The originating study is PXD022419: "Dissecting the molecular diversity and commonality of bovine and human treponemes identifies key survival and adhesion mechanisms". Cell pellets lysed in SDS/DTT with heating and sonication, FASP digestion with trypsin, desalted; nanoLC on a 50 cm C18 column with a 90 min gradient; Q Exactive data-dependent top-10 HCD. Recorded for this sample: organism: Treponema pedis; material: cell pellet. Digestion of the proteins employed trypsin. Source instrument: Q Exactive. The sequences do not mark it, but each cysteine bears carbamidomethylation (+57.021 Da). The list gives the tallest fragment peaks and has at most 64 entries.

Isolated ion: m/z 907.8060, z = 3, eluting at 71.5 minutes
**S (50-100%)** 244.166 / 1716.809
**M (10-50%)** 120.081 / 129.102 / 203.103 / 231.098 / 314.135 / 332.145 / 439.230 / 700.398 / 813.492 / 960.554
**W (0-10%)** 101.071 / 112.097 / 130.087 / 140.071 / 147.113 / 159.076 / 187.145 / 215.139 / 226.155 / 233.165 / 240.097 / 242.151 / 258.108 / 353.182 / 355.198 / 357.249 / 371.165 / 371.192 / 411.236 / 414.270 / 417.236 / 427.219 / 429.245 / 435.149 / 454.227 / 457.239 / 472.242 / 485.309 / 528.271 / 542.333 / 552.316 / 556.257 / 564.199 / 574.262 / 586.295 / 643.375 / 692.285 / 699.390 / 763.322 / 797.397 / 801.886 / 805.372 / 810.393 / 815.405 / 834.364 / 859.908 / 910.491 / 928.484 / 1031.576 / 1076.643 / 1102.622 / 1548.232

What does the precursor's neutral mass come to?
Take the m/z, subtract 1.00728, multiply what remains by 3, and you get 2720.396 Da.

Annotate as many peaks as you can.
y1 +K = 147.11, y2 +P = 244.17, y3 +L = 357.25, y4 +G = 414.27, y5 +A = 485.31, y6 +G = 542.33, y7 +T = 643.38, y8 +G = 700.40, y9 +I = 813.49, y10 +F = 960.55, y11 +A = 1031.58, y12 +A = 1102.62, b2 +TE = 231.10, b3 +T = 332.15, b5 +LE = 574.26, b7 +QL = 815.41, b8 +L = 928.48, b14^2+ = 810.39, y1-18 = 129.10, y1-17 = 130.09, y2-18 = 226.16, b3-18 = 314.14, b4-18 = 427.22, b5-18 = 556.26, b7-18 = 797.40, b8-18 = 910.49, b14-17^2+ = 801.89, a2 = 203.10, GT internal = 159.08, TL-28 internal = 187.15, TL internal = 215.14, EQ-18 internal = 240.10, QL internal = 242.15, EQ internal = 258.11, LEQ-18 internal = 353.18, LEQ internal = 371.19, DGFD internal = 435.15, TLEQ internal = 472.24, Imm-Q = 101.07, Imm-F = 120.08

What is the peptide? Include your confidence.
- TETLEQLLKEDGFDAAFIGTGAGLPK: 99%